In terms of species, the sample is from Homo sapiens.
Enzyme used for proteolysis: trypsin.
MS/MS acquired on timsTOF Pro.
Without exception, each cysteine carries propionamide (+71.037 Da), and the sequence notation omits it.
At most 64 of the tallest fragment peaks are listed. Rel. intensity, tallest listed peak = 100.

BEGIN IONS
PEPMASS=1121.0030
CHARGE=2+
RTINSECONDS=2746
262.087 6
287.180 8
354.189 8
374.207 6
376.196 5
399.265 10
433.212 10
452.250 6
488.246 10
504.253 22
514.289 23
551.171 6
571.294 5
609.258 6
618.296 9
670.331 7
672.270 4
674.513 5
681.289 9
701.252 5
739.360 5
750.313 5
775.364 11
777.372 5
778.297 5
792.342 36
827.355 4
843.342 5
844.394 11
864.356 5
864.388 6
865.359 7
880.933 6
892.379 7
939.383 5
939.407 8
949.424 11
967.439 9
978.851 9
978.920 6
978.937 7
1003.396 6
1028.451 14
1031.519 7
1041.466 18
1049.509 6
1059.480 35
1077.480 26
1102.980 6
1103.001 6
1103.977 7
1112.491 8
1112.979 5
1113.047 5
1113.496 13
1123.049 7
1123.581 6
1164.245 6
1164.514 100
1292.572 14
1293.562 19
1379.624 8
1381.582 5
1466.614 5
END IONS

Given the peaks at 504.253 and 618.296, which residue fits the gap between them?
gap=114.043; residue=asparagine (N); residue mass=114.043

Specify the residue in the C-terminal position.
Arginine, i.e. R.

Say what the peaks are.
1164.514,y(10)
792.342,y(7)
1059.480,b(10)-H2O
1077.480,b(10)
514.289,b(5)
504.253,y(5)
1292.572,y(11)
844.394,b(8)-H2O
949.424,b(9)
775.364,b(7)
399.265,b(4)
433.212,y(4)
618.296,y(6)
1379.624,y(12)
939.407,y(8)
1112.491,p-NH3^2
670.331,b(6)-H2O
262.087,int(CS)
864.356,y(15)^2
376.196,y(3)

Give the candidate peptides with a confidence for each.
SVVIDCSSSQPQFCNAGSNR
Conf.: very strong
Other candidates: nothing close

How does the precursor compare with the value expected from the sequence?
The calculated m/z comes out at 1121.0048, for an error of -1.6 ppm.

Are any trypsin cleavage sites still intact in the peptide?
Count: 0.

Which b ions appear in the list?
b4, b5, b7, b9 and b10.